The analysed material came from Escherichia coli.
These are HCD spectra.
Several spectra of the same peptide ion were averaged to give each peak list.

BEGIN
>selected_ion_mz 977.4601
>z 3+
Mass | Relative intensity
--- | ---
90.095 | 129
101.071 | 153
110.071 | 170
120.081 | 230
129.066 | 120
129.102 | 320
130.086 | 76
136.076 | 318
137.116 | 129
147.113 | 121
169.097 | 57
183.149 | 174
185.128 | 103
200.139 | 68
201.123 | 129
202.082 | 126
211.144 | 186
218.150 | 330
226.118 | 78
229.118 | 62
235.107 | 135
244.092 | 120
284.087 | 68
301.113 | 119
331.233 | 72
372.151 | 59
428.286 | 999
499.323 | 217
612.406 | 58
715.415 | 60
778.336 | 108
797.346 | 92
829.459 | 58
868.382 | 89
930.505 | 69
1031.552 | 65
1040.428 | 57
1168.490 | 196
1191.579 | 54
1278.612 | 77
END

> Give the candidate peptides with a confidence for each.
GAN[Deamidated]FDKYAGQDIVSNASC[Carbamidomethyl]TTNCLAPLAK
ID confidence: 0.99

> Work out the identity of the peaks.
101.071 a2 | 120.081 immonium F | 129.066 b2 | 129.102 y1-H2O | 130.086 y1-NH3 | 136.076 immonium Y | 147.113 y1 | 169.097 int AP | 183.149 int PL-CO | 185.128 int LA | 200.139 y2-H2O | 201.123 y2-NH3 | 202.082 int SN | 211.144 int PL | 218.150 y2 | 229.118 int DI | 235.107 int YA | 244.092 b3 | 301.113 int GQD | 331.233 y3 | 372.151 int AGQD | 428.286 y4 | 499.323 y5 | 612.406 y6 | 715.415 y7 | 797.346 b7 | 829.459 y8 | 868.382 b8 | 930.505 y9 | 1031.552 y10 | 1168.490 b11 | 1191.579 y11 | 1278.612 y12